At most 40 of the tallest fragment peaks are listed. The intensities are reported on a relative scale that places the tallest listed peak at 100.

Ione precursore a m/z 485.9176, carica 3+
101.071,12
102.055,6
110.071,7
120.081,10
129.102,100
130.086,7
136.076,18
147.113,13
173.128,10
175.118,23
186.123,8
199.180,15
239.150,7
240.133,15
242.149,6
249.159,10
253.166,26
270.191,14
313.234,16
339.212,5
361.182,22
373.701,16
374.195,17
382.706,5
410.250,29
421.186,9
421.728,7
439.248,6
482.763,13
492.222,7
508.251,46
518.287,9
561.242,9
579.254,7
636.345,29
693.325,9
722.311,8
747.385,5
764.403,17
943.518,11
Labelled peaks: 175.12 is y1, 361.18 is y3, 508.25 is y4, 636.35 is y5, 764.40 is y6, 382.71 is y6²⁺, 439.25 is y7²⁺, 482.76 is y8²⁺, 518.29 is y9²⁺, 270.19 is b2, 421.19 is b3, 492.22 is b4, 579.25 is b5, 373.70 is y6-H2O²⁺, 374.20 is y6-NH3²⁺, 253.17 is b2-NH3, 561.24 is b5-H2O, 242.15 is int. IQ, 101.07 is Imm-Q, 102.06 is Imm-E, 120.08 is Imm-F
Candidates:
  LRC[+47.9847]ASIQKFGER | high, 90%
Monoisotopic mass: 1454.7300 Da; Precursor error: +0.7 ppm; Backbone bonds with an ion: 9 of 11; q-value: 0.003; Protein: Albumin (ALB, P02769); Location: 221-232; Species: Bos taurus; Residues whose order the peaks leave open: L1-R2, G10-E11

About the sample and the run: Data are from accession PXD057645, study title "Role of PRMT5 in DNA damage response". The biological source of the sample is Homo sapiens. Digestion: trypsin. MS instrument: Orbitrap Exploris 240 | fragmentation: HCD.